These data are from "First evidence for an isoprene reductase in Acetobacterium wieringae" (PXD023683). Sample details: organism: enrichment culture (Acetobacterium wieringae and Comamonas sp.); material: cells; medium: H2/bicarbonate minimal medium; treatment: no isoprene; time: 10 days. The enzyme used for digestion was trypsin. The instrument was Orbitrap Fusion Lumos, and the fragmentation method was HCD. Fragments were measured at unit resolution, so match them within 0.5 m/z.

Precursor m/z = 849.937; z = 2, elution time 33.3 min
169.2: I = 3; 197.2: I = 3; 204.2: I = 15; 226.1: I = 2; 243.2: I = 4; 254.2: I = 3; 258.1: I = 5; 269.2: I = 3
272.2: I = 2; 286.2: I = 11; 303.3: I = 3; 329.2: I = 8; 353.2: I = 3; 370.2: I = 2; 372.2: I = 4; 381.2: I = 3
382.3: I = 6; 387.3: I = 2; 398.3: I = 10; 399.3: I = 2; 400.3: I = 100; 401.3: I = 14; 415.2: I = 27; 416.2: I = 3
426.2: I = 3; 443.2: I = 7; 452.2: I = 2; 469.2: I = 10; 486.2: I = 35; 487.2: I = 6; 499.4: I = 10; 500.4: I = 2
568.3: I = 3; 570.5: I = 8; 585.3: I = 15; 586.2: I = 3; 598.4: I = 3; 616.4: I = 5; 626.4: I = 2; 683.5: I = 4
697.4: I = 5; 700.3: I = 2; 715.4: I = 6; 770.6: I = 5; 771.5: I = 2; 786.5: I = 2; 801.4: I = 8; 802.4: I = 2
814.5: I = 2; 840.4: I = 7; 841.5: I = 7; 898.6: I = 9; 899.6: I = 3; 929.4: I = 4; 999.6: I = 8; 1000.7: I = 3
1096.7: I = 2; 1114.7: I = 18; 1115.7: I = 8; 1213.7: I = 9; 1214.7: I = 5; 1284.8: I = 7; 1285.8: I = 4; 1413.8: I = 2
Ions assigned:
* 204.2 = y2 +GK
* 303.3 = y3 +V
* 400.3 = y4 +P
* 499.4 = y5 +V
* 570.5 = y6 +A
* 683.5 = y7 +I
* 770.6 = y8 +S
* 898.6 = y10 +GA
* 999.6 = y11 +T
* 1114.7 = y12 +D
* 1213.7 = y13 +V
* 1284.8 = y14 +A
* 1413.8 = y15 +E
* 286.2 = b2 +(carb)-NQ
* 415.2 = b3 +E
* 486.2 = b4 +A
* 585.3 = b5 +V
* 700.3 = b6 +D
* 801.4 = b7 +T
* 929.4 = b9 +GA
* 382.3 = y4-H2O
* 1096.7 = y12-H2O
* 269.2 = b2-NH3
* 398.3 = b3-NH3
* 469.2 = b4-NH3
* 568.3 = b5-NH3
* 840.4 = b8-H2O
* 258.1 = a2
* 387.3 = a3
* 399.3 = b3-NH3 isotope
* 401.3 = y4 isotope
* 416.2 = b3 isotope
* 487.2 = b4 isotope
* 500.4 = y5 isotope
* 586.2 = b5 isotope
* 802.4 = b7 isotope
* 899.6 = y10 isotope
* 1000.7 = y11 isotope
* 1115.7 = y12 isotope
* 1214.7 = y13 isotope
* 1285.8 = y14 isotope
Hits:
#1 (carb)-NQEAVDTGASIAVPVGK	0.85
#2 another sequence or form	0.15
Modified residues: carbamylation on the N-terminus
Theoretical neutral mass: 1697.8584 Da
Explained intensity: 83%
Cleavages seen: 13 of 16
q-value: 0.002
Neutral mass: 1697.859 Da